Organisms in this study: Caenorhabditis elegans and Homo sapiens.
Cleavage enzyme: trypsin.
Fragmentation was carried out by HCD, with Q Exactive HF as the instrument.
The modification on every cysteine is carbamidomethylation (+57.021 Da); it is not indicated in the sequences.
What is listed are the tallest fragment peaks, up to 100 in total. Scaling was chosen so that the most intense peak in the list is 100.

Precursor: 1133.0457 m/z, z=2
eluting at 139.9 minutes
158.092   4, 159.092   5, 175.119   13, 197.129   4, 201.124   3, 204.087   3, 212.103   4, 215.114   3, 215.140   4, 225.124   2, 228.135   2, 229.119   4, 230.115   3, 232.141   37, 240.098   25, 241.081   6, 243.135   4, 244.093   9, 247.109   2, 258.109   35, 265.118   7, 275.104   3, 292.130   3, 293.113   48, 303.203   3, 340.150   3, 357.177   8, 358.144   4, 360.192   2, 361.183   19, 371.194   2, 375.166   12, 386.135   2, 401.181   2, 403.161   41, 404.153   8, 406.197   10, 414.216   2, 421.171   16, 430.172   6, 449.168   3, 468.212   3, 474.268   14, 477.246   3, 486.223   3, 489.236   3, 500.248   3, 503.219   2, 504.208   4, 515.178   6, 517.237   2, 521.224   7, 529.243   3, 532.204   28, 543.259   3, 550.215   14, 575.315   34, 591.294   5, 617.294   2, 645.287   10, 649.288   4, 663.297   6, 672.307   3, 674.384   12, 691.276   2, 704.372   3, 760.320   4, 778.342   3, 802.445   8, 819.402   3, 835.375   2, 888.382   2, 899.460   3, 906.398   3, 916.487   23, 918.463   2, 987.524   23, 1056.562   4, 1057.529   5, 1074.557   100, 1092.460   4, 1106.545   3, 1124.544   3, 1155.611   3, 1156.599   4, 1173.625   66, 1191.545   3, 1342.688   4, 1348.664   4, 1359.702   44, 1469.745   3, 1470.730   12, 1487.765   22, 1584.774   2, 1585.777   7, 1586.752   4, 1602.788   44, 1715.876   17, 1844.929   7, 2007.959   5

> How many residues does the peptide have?
Number of residues: 19.

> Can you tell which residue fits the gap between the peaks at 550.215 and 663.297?
Gap 113.082: leucine or isoleucine (L/I), residue mass 113.084.

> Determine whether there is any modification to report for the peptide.
No reportable modification.

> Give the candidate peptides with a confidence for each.
#1 EQYEIDQWVSANQVTLEGR - 99%

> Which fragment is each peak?
y10 at 1074.557; y11 at 1173.625; int. YE at 293.113; y12 at 1359.702; y14 at 1602.788; b3-H2O at 403.161; y2 at 232.141; b2 at 258.109; y5 at 575.315; b4-H2O at 532.204; b2-H2O at 240.098; y9 at 987.524; y8 at 916.487; y13 at 1487.765; y3 at 361.183; y15 at 1715.876; b3 at 421.171; b4 at 550.215; y4 at 474.268; y1 at 175.119; y13-NH3 at 1470.730; y6 at 674.384; b5-H2O at 645.287; int. YEI at 406.197; int. DQ at 244.093; y7 at 802.445; int. IDQ at 357.177; int. YE-CO at 265.118; int. YEID at 521.224; y16 at 1844.929; y14-NH3 at 1585.777; b2-NH3 at 241.081; int. DQW at 430.172; b5 at 663.297; y10-NH3 at 1057.529; imm(W) at 159.092; int. TL at 215.140; b8 at 1092.460; y1-NH3 at 158.092; int. ID at 229.119; int. EI at 243.135; y12-NH3 at 1342.688; b6-H2O at 760.320; y11-NH3 at 1156.599; int. TL-H2O at 197.129; y8-NH3 at 899.460; int. VT at 201.124; int. QY at 292.130; int. DQWV at 529.243; int. YE-H2O at 275.104; y11-H2O at 1155.611; int. EIDQ at 486.223; y13-H2O at 1469.745; a2 at 230.115; b9 at 1191.545; y2-NH3 at 215.114; int. IDQW at 543.259; y14-H2O at 1584.774; int. SANQ at 401.181; b7-H2O at 888.382; int. QWV at 414.216; int. QV at 228.135; int. EI-H2O at 225.124